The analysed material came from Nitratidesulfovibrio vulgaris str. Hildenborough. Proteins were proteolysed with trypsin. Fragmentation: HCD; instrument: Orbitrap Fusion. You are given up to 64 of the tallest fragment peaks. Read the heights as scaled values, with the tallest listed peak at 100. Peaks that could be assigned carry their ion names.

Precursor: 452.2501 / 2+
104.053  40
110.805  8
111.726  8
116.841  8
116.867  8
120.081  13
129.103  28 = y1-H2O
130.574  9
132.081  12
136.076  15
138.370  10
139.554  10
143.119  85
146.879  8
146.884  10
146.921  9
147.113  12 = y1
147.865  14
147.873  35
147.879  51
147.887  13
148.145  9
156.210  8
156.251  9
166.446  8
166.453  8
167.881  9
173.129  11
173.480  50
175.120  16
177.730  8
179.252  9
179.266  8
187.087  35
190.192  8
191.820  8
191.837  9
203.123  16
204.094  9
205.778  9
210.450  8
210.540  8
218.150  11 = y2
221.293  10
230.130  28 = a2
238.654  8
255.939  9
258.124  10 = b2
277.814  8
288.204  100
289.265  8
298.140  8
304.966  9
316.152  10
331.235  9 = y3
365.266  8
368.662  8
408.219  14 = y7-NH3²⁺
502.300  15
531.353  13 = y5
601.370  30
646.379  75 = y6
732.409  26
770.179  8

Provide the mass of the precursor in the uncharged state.
The m/z less the proton mass (1.00728), all multiplied by 2, is 902.486 Da.

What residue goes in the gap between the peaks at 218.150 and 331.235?
With a residue mass of 113.084, leucine or isoleucine (L/I) matches the gap of 113.085.

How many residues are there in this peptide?
Residue count: 8.

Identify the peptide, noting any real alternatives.
AWDSILAK
Chance of being right: 0.99

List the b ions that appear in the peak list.
b2.

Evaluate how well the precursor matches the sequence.
Since the calculated m/z is 452.2504, the error works out to -0.6 ppm.